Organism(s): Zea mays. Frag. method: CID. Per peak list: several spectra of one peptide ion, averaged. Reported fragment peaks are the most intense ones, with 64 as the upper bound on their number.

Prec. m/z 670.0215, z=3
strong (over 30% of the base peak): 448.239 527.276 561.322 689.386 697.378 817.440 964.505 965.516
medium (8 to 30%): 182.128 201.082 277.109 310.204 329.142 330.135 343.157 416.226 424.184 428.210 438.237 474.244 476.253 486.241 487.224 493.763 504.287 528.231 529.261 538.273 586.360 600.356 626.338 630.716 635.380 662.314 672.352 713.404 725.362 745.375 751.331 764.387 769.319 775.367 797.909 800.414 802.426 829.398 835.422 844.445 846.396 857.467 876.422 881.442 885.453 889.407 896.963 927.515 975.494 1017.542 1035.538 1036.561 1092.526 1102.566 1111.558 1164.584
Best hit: AEQVVVAFEAFQQLSSVR, 99%
Calculated mass: 2007.0425 Da | Stretches of unproven order: A1-E2, S15-R18
Assigned peaks: 201.082 is b2; 277.109 is internal FE; 329.142 is b3; 428.210 is b4; 448.239 is y4; 474.244 is y8-NH3^2; 527.276 is b5; 561.322 is y5; 626.338 is b6; 672.352 is y6-NH3; 689.386 is y6; 697.378 is b7; 800.414 is y7-NH3; 817.440 is y7; 844.445 is b8; 964.505 is y8; 965.516 is y8 isotope; 1017.542 is y9-H2O; 1035.538 is y9; 1164.584 is y10